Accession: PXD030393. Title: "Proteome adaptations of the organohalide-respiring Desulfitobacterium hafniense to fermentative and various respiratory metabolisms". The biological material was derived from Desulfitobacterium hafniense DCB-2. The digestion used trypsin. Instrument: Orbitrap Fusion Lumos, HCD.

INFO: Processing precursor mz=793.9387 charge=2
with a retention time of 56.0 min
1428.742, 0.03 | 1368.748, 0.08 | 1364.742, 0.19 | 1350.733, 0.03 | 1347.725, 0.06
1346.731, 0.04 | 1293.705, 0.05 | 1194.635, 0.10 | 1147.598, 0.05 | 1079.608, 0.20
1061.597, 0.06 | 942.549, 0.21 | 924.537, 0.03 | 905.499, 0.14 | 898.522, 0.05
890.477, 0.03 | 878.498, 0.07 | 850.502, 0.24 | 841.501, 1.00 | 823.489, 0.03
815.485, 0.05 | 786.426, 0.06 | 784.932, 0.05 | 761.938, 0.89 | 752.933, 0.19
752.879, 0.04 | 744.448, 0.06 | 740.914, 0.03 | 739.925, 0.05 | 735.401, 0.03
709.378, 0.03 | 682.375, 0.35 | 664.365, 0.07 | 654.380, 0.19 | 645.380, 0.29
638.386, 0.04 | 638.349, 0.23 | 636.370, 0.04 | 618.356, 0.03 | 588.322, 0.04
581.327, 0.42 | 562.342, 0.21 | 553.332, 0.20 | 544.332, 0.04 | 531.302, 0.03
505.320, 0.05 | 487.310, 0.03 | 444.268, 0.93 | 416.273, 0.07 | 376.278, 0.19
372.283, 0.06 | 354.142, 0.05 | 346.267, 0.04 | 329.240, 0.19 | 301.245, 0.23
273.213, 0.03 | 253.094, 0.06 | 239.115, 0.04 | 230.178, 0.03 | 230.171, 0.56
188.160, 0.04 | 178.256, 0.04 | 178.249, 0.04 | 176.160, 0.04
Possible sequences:
1. [+229.1629]-VDHTPVM[+15.9949]GEK[+229.1629]	very high, 99%
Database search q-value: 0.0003 | Measured neutral mass: 1585.863 Da | Residues the ladder does not order: P5-V6
Interpreted peaks:
mz,ion
230.171,tag ion
301.245,a1
329.240,b1
354.142,internal-DHT
376.278,y1
416.273,a2
444.268,b2
487.310,y2-H2O
505.320,y2
544.332,y3-H2O
553.332,a3
562.342,y3
581.327,b3
645.380,y4-CH4SO
654.380,a4
664.365,b4-H2O
682.375,b4
709.378,y4
744.448,y5-CH4SO
761.938,p-CH4SO++
784.932,p-H2O++
841.501,y6-CH4SO
850.502,a6
878.498,b6
905.499,y6
942.549,y7-CH4SO
1079.608,y8-CH4SO
1147.598,b9-CH4SO
1194.635,y9-CH4SO